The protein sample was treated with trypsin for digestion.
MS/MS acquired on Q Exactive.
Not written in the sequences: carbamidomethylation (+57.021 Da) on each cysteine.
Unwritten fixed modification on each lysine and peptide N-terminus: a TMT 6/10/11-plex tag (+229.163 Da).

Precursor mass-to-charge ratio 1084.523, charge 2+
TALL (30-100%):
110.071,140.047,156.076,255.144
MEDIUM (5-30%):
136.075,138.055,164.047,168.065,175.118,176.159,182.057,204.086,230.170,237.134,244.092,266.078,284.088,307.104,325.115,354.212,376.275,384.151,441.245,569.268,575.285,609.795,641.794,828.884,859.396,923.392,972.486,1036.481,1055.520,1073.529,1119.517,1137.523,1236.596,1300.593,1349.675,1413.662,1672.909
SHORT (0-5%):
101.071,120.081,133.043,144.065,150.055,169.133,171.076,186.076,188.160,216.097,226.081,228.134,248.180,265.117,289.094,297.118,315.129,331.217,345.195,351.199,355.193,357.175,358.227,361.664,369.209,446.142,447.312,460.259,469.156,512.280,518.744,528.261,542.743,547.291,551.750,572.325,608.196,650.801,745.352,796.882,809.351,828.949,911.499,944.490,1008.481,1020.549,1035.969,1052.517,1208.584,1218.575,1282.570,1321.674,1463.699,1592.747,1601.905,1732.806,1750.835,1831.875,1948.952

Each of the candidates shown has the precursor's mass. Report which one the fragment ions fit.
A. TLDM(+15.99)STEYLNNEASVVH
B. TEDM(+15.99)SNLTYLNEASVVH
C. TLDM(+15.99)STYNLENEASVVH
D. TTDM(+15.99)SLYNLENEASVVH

B
How many b and y ions does each candidate match? 7 for A, 14 for B, 7 for C and 8 for D.

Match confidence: very strong
Marked peaks: y1 +H = 156.076, y2 +V = 255.144, y3 +V = 354.212, y4 +S = 441.245, y5 +A = 512.280, b1 +T = 331.217, b2 +E = 460.259, b3 +D = 575.285, b5 +M(+15.99)S = 809.351, b6 +N = 923.392, b7 +L = 1036.481, b8 +T = 1137.523, b9 +Y = 1300.593, b10 +L = 1413.662, y2-H2O = 237.134, b5-CH4SO = 745.352, b6-CH4SO = 859.396, b7-CH4SO = 972.486, b8-CH4SO = 1073.529, b8-H2O = 1119.517, b9-CH4SO = 1236.596, b9-H2O = 1282.570, b10-CH4SO = 1349.675, b14-CH4SO = 1750.835, b16-CH4SO = 1948.952, a3 = 547.291, a7 = 1008.481, parent-CH4SO²⁺ = 1052.517, int NEA-H2O = 297.118, int NEA = 315.129, int LNE = 357.175, H immonium = 110.071, Y immonium = 136.075, cleaved tag = 230.170